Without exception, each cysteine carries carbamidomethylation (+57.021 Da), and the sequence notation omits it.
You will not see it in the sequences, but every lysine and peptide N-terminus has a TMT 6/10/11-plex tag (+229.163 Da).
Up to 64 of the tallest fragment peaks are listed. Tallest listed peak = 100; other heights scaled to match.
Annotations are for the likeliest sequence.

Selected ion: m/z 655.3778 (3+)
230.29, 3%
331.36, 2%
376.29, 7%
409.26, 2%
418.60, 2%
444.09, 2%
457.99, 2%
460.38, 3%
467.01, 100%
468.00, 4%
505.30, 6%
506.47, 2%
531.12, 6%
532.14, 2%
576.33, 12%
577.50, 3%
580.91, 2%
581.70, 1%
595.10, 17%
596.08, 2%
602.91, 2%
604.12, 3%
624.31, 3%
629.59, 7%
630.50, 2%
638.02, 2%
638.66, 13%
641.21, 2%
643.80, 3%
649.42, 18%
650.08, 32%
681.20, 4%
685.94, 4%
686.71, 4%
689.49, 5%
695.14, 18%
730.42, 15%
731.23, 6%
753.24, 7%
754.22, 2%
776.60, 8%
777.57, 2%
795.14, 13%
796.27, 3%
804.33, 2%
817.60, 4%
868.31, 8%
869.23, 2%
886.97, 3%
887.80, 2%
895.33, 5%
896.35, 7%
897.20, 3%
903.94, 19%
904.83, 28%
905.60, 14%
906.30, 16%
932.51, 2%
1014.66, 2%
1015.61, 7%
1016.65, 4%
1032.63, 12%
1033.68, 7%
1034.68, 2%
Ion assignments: y1+ (376.29) | y2+ (505.30) | y3+ (576.33) | y4+ (689.49) | y5+ (776.60) | y7+ (1032.63) | b2+ (460.38) | b4++ (467.01) | b6++ (595.10) | b7++ (638.66) | b8++ (695.14) | b9++ (730.42) | b10++ (795.14) | y7-NH3+ (1015.61) | precursor-H2O+++ (649.42) | y2+ M+1 (506.47) | y3+ M+1 (577.50) | y5+ M+1 (777.57) | y7-NH3+ M+1 (1016.65) | y7+ M+1 (1033.68)
Peptide call: TEKDQQSLAEK (confidence 0.99)
Modified residues: only the fixed ones; Cleavages seen: 7 of 10; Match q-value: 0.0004; From protein: Coiled-coil domain-containing protein 39 (ccdc39, A0A671TW78); Organism: Sparus aurata; Neutral mass: 1963.112 Da; Order not shown by the fragments: T1-E2, K3-D4

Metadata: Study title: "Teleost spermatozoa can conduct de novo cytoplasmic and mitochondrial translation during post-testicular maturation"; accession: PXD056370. Taxon: Sparus aurata. Proteolytic enzyme: trypsin. MS2 fragmentation method: CID. Fragment tolerance: 0.5 m/z.